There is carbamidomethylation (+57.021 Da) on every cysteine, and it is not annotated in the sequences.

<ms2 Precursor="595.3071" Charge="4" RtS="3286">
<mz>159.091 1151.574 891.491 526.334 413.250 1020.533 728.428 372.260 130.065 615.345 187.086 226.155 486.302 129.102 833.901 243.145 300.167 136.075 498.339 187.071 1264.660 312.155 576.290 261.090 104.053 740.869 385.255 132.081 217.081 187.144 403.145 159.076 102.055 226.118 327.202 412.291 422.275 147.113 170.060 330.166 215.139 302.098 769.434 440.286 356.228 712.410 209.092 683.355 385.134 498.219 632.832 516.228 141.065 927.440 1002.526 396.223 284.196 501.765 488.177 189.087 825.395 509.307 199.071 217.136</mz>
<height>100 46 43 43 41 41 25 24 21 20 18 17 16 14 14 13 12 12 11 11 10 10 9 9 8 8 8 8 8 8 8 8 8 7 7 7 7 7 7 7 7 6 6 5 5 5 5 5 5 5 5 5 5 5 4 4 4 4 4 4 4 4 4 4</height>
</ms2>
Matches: {"NKGIIWGEDTLMEYLENPKK": "99%"}
Calculated monoisotopic mass: 2377.1988 Da | Error: +0.2 ppm | Share of listed intensity explained: 86% | Bond coverage: 17 of 19 | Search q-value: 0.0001 | Protein match: Cytochrome c (CYCS, P99999) | Location: 55-74 | Protein's organism: Homo sapiens | Residues the ladder does not order: N1-K2, P18-K19
Annotated peaks:
159.091  immonium W
1151.574  y9
891.491  y7
526.334  b5
413.250  b4
1020.533  y8
728.428  y6
372.260  y3
615.345  y5
226.155  int PK
486.302  y4
129.102  y1-H2O
833.901  y14++
243.145  b2
300.167  b3
136.075  immonium Y
498.339  a5
187.071  int GE
1264.660  y10
312.155  int DTL-H2O
576.290  y9++
261.090  int ME
104.053  immonium M
740.869  y12++
385.255  a4
217.081  int DT
187.144  int TL-CO
403.145  int GEDT
159.076  int GE-CO
102.055  immonium E
226.118  b2-NH3
412.291  int KGII
147.113  y1
330.166  int DTL
215.139  int TL
302.098  int GED
769.434  b7
712.410  b6
683.355  y11++
632.832  y10++
1002.526  y8-H2O
396.223  b4-NH3
284.196  int GII
501.765  y8-H2O++
488.177  int WGED
189.087  int DT-CO
825.395  y14-NH3++
509.307  b5-NH3
199.071  int DT-H2O

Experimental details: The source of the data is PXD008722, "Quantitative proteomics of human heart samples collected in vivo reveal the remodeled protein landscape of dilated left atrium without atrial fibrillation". The sample was prepared from Homo sapiens. Sample details: material: right atrium biopsy; clinical group: mitral valve regurgitation; fraction: 4. Cleavage enzyme: trypsin. MS instrument: Q Exactive | fragmentation: HCD.